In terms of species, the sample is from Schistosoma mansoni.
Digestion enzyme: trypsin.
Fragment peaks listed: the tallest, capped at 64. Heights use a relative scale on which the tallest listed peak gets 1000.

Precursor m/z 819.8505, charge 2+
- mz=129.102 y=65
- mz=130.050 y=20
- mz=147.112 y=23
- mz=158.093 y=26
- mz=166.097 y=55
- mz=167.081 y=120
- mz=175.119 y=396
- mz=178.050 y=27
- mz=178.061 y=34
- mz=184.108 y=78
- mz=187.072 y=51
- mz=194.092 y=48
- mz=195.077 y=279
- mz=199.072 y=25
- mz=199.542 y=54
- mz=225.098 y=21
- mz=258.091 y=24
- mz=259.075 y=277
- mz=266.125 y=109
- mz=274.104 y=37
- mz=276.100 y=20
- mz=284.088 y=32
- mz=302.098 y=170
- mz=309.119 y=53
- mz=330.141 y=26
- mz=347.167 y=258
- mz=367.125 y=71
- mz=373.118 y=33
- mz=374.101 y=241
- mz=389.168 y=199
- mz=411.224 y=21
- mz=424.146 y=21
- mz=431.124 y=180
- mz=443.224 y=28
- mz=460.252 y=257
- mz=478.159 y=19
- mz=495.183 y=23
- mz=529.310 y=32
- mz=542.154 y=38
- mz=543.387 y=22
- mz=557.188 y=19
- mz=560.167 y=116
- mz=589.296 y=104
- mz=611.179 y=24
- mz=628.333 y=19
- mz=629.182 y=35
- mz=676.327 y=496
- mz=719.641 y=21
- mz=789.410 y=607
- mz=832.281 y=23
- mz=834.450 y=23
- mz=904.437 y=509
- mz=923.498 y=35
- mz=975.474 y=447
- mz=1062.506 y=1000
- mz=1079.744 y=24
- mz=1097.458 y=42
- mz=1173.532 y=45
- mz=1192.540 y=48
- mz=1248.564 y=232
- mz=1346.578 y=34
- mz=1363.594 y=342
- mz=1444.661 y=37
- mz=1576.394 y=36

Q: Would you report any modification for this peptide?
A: Yes, specifically oxidation on M2.

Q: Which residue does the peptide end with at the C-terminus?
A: R, arginine.

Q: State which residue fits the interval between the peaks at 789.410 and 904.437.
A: The gap amounts to 115.027; the matching residue is aspartate (D) at residue mass 115.027.

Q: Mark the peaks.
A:
y1: 175.12
y3: 347.17
y4: 460.25
y5: 589.30
y6: 676.33
y7: 789.41
y8: 904.44
y9: 975.47
y10: 1062.51
y12: 1248.56
y13: 1363.59
b2: 276.10
y1-NH3: 158.09
y3-NH3: 330.14
y4-NH3: 443.22
y11-H2O: 1173.53
y13-NH3: 1346.58
b2-H2O: 258.09
b2-NH3: 259.08
b3-H2O: 373.12
b3-NH3: 374.10
b4-NH3: 431.12
b5-NH3: 560.17
b8-H2O: 832.28
int GE: 187.07
int GES: 274.10
int DGE-H2O: 284.09
int DGE: 302.10

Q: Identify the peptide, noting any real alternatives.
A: QM[+15.9949]DGESADISEIGDR
Assignment confidence: 0.99